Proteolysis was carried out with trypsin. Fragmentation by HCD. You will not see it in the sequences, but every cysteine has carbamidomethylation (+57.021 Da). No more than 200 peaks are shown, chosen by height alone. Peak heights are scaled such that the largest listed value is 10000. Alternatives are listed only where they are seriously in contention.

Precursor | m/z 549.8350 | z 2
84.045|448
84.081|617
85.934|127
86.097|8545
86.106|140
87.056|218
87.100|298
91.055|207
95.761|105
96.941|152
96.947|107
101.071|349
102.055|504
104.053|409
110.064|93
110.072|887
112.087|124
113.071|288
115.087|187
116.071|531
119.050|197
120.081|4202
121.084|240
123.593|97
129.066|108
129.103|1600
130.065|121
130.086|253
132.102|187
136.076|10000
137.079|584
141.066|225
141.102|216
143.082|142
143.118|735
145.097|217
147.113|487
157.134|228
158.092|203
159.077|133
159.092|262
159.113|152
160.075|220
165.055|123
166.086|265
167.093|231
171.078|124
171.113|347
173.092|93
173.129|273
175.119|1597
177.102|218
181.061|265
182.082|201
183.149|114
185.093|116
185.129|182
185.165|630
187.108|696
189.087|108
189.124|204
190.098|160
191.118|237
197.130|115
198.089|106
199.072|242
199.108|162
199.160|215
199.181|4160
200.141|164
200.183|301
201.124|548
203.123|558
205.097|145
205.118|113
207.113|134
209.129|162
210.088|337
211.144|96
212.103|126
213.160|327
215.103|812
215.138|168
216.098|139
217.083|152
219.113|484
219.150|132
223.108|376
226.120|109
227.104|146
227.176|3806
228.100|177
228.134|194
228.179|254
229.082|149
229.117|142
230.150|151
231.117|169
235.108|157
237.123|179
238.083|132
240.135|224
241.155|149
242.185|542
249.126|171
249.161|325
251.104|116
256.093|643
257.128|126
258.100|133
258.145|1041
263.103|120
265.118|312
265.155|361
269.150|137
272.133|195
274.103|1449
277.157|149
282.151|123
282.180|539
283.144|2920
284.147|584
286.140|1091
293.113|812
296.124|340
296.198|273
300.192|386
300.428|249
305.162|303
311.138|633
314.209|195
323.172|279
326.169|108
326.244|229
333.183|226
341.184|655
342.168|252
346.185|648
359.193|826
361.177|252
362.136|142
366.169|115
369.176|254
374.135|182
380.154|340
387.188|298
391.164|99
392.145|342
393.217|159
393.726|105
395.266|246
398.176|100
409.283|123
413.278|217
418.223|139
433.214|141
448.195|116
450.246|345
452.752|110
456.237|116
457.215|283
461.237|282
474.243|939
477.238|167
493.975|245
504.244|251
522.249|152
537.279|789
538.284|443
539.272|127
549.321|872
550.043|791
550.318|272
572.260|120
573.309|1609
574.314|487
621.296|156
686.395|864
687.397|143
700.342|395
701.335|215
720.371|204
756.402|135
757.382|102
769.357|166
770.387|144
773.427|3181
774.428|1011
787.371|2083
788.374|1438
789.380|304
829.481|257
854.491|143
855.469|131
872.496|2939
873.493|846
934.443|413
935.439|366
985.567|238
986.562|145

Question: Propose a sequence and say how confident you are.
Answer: LLVSLVQGNR, firm, 99%

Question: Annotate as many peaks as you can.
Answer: 175.119 = y1+ | 346.185 = y3+ | 474.243 = y4+ | 573.309 = y5+ | 686.395 = y6+ | 773.427 = y7+ | 872.496 = y8+ | 227.176 = b2+ | 326.244 = b3+ | 413.278 = b4+ | 158.092 = y1-NH3+ | 272.133 = y2-NH3+ | 457.215 = y4-NH3+ | 756.402 = y7-NH3+ | 854.491 = y8-H2O+ | 855.469 = y8-NH3+ | 395.266 = b4-H2O+ | 199.181 = a2+ | 282.180 = internal LVS-H2O | 300.192 = internal LVS | 84.045 = Q-NH3 immonium | 86.097 = L/I immonium | 87.056 = N immonium | 101.071 = Q immonium | 112.087 = R-NH3 immonium | 87.100 = L/I immonium 13C | 200.183 = a2+ 13C | 228.179 = b2+ 13C | 574.314 = y5+ 13C | 687.397 = y6+ 13C | 774.428 = y7+ 13C | 873.493 = y8+ 13C

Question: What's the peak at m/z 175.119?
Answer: m/z 175.119 is due to y1+, that is, the last residue (R), charge 1+.

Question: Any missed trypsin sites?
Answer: Zero missed sites.